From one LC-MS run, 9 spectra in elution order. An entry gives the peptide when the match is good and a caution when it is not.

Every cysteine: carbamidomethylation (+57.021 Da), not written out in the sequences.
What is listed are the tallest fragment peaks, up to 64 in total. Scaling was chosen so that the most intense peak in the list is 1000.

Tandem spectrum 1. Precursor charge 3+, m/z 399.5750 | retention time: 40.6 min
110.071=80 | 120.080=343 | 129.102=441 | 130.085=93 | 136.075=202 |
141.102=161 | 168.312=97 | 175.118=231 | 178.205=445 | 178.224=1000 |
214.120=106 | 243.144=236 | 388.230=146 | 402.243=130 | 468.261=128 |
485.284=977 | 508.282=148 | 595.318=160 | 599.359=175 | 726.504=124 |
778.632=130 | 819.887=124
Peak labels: 175.118 -> y1 | 243.144 -> y4^2 | 388.230 -> y3 | 468.261 -> y4-NH3 | 485.284 -> y4 | 599.359 -> b4
Best match: LKDK[GG]IPNVR (more likely than not)

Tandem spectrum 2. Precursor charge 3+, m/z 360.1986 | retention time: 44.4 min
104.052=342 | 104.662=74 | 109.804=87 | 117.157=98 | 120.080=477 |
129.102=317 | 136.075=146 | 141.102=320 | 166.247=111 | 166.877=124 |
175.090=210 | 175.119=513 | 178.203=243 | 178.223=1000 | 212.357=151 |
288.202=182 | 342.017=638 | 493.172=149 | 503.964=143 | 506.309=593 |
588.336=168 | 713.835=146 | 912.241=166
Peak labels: nothing assigned
Best match: none found

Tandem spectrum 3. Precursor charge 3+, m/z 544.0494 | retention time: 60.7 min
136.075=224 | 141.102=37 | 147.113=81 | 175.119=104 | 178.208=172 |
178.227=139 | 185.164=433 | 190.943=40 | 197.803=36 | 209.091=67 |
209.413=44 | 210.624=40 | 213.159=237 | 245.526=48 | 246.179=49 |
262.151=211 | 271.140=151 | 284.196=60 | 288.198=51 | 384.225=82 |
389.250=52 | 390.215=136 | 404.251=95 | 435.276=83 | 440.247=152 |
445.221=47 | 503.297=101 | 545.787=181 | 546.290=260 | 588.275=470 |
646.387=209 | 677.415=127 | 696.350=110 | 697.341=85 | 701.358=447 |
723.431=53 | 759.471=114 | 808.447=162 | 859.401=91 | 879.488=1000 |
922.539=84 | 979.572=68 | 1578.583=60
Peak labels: nothing assigned
Best match: no confident match

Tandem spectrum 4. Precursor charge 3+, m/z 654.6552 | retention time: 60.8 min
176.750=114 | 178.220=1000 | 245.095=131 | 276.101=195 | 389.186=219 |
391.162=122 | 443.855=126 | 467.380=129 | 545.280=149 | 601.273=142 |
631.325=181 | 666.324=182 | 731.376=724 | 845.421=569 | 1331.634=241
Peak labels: 245.095 -> internal PM[Oxidation] | 276.101 -> b2 | 389.186 -> b3 | 631.325 -> b4 | 666.324 -> y11^2 | 731.376 -> y6 | 845.421 -> y7 | 1331.634 -> y11
Best match: M[Oxidation]QLK[GG]PM[Oxidation]EINPEMLNK (highly likely)
Error: +0.9 ppm
Matched intensity: 58%
Cleavages seen: 5 of 14
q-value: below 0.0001

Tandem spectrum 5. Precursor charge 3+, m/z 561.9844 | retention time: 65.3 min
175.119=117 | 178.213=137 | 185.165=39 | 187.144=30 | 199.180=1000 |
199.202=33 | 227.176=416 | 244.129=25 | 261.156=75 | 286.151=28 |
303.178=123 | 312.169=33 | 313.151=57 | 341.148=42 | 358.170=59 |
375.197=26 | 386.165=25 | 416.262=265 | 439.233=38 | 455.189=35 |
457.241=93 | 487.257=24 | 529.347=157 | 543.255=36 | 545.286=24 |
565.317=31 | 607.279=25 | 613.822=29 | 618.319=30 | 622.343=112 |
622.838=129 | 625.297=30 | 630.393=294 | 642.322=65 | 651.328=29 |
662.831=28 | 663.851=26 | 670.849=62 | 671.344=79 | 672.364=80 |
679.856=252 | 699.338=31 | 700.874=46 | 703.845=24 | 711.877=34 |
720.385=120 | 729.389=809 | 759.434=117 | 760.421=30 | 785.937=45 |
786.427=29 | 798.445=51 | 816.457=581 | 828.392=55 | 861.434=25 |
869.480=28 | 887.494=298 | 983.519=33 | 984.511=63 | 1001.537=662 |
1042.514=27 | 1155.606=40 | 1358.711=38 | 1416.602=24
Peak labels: nothing assigned
Best match: no reliable match

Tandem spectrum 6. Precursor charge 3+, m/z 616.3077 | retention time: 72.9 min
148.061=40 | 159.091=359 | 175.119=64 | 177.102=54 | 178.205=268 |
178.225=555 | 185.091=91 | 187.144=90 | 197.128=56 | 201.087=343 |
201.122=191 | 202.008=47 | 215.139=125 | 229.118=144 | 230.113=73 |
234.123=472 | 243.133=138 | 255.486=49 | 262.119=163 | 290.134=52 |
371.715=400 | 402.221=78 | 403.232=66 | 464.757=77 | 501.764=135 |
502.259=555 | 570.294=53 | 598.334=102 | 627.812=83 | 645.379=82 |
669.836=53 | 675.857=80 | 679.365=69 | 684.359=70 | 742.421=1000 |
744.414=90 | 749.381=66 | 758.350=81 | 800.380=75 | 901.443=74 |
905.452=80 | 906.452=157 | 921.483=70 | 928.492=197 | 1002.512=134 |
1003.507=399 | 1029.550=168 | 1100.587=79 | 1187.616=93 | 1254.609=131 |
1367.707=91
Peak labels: 175.119 -> y1 | 230.113 -> b2 | 502.259 -> y9^2 | 906.452 -> y8 | 1003.507 -> y9
Best match: QTSPAKSSGPPGM[Oxidation]SSQKR (about even)

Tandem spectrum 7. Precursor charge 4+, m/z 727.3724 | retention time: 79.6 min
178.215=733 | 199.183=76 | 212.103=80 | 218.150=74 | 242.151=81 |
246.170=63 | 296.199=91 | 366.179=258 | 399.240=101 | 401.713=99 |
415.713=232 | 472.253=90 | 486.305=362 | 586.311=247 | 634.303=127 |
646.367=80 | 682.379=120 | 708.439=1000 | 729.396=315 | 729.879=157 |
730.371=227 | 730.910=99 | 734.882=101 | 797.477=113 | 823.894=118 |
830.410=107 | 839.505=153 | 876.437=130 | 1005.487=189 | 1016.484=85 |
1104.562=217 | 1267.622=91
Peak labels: nothing assigned
Best match: none found

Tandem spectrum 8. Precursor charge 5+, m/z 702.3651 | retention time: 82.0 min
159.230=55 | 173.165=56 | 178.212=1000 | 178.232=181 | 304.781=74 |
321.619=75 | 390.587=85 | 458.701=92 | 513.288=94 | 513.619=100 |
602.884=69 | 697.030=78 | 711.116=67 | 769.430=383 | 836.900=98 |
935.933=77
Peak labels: nothing assigned
Best match: no reliable match

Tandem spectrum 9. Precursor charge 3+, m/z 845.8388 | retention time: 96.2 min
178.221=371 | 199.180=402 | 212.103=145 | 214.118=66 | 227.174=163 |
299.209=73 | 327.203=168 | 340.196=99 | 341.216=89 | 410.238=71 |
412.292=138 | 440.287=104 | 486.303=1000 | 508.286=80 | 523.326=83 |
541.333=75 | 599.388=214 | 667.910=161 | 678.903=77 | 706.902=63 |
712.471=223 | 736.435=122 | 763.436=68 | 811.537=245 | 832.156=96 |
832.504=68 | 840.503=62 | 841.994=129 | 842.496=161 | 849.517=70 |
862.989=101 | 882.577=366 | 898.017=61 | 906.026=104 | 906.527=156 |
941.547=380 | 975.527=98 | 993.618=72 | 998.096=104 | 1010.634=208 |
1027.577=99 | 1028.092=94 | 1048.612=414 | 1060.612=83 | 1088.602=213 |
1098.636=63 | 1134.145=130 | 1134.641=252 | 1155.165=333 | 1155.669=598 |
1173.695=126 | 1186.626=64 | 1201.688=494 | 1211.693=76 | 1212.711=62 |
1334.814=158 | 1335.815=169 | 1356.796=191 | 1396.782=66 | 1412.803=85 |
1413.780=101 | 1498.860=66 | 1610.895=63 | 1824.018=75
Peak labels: nothing assigned
Best match: unidentified

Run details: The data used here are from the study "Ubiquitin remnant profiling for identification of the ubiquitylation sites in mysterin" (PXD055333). Species sampled: Homo sapiens. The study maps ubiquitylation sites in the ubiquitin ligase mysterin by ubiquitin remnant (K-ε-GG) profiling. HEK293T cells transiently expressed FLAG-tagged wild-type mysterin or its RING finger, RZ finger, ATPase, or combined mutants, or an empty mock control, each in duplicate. Recorded for this sample: strain: HEK293T; material: cells; extract: K-ε-GG ubiquitin remnant peptide enrichment. Proteins were digested with trypsin. Instrument and fragmentation method: Orbitrap Fusion Lumos, HCD.